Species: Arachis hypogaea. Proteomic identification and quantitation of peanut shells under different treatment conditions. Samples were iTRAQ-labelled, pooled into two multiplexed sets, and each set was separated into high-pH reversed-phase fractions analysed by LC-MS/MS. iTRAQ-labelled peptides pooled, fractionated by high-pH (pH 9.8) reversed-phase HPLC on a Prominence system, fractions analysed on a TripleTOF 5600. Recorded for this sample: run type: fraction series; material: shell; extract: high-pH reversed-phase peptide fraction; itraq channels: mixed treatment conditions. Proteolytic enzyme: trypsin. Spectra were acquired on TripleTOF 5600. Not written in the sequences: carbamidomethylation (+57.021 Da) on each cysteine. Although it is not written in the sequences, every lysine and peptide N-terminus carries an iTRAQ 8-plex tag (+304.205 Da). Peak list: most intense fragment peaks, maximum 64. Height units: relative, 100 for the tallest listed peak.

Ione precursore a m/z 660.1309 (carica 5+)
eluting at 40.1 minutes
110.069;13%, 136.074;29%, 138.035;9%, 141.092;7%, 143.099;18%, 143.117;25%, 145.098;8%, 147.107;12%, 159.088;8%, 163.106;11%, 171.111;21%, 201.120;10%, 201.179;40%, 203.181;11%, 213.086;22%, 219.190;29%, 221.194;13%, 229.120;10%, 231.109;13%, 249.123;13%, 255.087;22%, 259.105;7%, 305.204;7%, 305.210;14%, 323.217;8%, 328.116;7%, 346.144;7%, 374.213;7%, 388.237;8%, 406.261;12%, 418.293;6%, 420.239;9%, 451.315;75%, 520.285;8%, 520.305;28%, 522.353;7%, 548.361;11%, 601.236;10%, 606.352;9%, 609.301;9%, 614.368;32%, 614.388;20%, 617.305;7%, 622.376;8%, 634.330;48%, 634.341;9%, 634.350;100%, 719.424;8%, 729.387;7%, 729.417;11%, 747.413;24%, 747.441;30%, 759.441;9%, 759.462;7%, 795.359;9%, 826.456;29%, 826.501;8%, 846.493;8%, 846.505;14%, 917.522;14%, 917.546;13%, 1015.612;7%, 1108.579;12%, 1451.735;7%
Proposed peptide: TNNIVAVEFDTFTNHGYQDPDYK, 0.90
Bond coverage: 10 of 22
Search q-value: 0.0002
Source protein: Legume lectin domain-containing protein (Ahy_B09g098661, A0A444XRU7)
Residues: 152-174
Protein's organism: Arachis hypogaea
Residues whose order the peaks leave open: V7-D19
Identified fragments: Imm-H (110.069) | Imm-Y (136.074) | int(DPD) (328.116) | b1 (406.261) | y1 (451.315) | b2 (520.305) | a3 (606.352) | y2 (614.388) | b3 (634.350) | y3 (729.417) | b4 (747.441) | y4 (826.456) | b5 (846.493) | b6 (917.546)